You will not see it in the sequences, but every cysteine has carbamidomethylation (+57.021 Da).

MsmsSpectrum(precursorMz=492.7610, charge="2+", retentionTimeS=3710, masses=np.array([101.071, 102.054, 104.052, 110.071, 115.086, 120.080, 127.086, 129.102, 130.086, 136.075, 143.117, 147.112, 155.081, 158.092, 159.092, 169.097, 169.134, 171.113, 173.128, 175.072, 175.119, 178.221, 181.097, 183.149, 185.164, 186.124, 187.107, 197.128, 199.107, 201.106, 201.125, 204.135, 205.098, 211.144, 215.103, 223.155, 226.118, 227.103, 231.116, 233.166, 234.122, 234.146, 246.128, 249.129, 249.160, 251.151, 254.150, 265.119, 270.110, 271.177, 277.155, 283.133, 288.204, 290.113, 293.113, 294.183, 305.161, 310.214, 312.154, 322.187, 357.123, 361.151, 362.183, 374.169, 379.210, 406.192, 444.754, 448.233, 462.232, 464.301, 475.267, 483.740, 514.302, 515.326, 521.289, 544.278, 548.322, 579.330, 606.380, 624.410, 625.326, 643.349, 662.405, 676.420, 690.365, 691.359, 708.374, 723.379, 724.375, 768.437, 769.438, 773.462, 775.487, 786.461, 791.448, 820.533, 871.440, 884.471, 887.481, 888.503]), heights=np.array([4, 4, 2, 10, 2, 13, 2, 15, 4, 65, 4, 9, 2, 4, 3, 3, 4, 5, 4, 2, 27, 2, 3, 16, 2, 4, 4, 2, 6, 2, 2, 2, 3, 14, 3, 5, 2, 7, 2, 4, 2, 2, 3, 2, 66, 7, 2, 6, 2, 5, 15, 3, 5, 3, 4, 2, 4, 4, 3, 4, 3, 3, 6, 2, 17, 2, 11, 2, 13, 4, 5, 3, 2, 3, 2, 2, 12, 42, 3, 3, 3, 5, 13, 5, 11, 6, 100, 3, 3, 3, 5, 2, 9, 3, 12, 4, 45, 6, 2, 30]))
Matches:
* LYESLGFR | 99%
Elemental formula: C46H69N11O13; Calculated mass: 983.5076 Da; Intensity explained: 55%; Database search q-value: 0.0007; Protein: N-acetylaspartate synthetase (NAT8L, Q8N9F0); Measured neutral mass: 983.507 Da; Order not shown by the fragments: S4-L5
Fragment ions: y1+ 175.119; y2+ 322.187; y3+ 379.210; y5+ 579.330; y6+ 708.374; y7+ 871.440; b2+ 277.155; b3+ 406.192; y1-NH3+ 158.092; y2-NH3+ 305.161; y3-NH3+ 362.183; y4-NH3+ 475.267; y6-H2O+ 690.365; a2+ 249.160; LG-CO internal 143.117; LG internal 171.113; SL-CO internal 173.128; SL internal 201.125; GF internal 205.098; YE-CO internal 265.119; YE internal 293.113; imm(E) 102.054; imm(F) 120.080; imm(Y) 136.075

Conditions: The sample under study is from Homo sapiens. Recorded for this sample: material: retinal pigment epithelium, organelle-enriched fraction; clinical group: early AMD (Minnesota Grading System stage 2). Peptides were produced with trypsin as the protease. Run on Orbitrap Fusion Lumos.